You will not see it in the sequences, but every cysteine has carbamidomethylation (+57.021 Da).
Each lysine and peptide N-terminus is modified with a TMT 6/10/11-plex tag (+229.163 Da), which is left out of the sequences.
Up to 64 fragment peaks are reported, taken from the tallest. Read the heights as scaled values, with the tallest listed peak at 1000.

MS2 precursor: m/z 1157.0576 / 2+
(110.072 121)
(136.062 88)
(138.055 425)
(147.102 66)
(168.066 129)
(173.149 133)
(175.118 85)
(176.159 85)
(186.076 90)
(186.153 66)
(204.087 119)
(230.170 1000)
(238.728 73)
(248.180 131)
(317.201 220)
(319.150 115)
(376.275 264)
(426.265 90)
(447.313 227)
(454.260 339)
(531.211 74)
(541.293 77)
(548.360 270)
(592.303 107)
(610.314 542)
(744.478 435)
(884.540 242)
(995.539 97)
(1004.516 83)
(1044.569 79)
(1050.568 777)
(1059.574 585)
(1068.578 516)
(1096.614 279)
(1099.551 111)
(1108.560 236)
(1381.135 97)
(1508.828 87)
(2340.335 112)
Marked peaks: 110.072 is imm(H) | 230.170 is whole tag | 317.201 is b(1) | 376.275 is y(1) | 426.265 is a(2) | 447.313 is y(2) | 454.260 is b(2) | 541.293 is b(3) | 548.360 is y(3) | 610.314 is b(4)-H3PO4 | 744.478 is y(5) | 884.540 is y(7)-H3PO4 | 1096.614 is y(9)-H3PO4
Shortlist:
1) SHSS(ph)PSLNPDAS(ph)PVTAK (0.85)
2) SHSSPS(ph)LNPDAS(ph)PVTAK (0.10)
The doubt is over which residue is modified.
Formula: C87[13C]8H157N23[15N]2O37P2 | Theoretical neutral mass: 2312.0857 Da | Mass error: +6.5 ppm | Matched intensity: 47% | Cleavages seen: 7 of 16 | Protein's organism: Mus musculus | Observed mass: 2312.101 Da | Residues the ladder does not order: S4-S12, P13-V14

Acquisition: Sample from Mus musculus. Urea lysis, trypsin digestion, TMT 6/10-plex labelling, pTyr IP plus IMAC, pSer/pThr motif IP, high-pH fractionation, Fe-NTA; nanoLC-MS/MS on Q Exactive Plus/HF-X Orbitrap, HCD. Sample details: method: TMT labelled, phosphopeptide enrichment, LC-MS/MS. Enzymatic digestion was performed using trypsin. Fragment ions were generated by HCD.